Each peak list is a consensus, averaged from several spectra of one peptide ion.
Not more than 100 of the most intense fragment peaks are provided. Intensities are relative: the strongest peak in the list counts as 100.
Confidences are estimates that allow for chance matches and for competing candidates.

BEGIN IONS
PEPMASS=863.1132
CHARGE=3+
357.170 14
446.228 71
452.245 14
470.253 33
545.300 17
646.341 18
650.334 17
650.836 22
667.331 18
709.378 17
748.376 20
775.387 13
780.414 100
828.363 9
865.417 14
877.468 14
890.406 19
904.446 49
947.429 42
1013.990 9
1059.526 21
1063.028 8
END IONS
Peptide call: EQVIPAAAPPPDLLDLGDETVPSSR [0.90]
PTMs: none
Assignments: b3 = 357.170; y4 = 446.228; b4-H2O = 452.245; b4 = 470.253; y5 = 545.300; y6 = 646.341; b7 = 709.378; y7 = 775.387; b8 = 780.414; b9 = 877.468; y8 = 890.406; y17^2+ = 904.446; y9 = 947.429; y21^2+ = 1059.526

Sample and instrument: The analysed material came from Zea mays. Fragmentation = CID.